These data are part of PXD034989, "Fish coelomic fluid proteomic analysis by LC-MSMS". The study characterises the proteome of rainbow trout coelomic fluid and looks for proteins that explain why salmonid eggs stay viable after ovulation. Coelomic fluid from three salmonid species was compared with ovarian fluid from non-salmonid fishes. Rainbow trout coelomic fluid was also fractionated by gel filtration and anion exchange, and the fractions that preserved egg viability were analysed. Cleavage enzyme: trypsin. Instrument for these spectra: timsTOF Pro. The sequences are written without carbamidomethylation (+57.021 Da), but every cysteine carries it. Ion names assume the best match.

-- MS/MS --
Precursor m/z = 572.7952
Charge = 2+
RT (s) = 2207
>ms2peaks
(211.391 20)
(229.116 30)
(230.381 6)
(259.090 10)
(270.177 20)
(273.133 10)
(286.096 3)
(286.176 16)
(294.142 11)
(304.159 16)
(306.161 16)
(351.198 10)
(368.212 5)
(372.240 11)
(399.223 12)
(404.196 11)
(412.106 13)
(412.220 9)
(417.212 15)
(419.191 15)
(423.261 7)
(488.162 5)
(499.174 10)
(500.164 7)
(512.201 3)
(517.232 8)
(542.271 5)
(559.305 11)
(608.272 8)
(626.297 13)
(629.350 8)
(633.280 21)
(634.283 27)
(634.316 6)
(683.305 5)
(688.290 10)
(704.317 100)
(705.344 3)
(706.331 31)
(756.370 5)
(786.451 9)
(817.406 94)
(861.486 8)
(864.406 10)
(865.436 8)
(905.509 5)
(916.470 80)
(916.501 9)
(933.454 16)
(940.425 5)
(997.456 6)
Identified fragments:
mz,ion
229.116,b2+
304.159,y2+
399.223,internal LAVD
419.191,y3+
423.261,b4-H2O+
633.280,y5+
704.317,y6+
817.406,y7+
916.470,y8+
Likeliest peptide: EVVLAVDDER
Assignment confidence: 99%
Close rivals: nothing close
Chemical formula: C48H81N13O19
Calculated mass: 1143.5772 Da
Error: -1.2 ppm
Matched intensity: 47%
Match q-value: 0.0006
Precursor neutral mass: 1143.576 Da
Order not fixed by the main ion series: E1-V2, V6-D7, E9-R10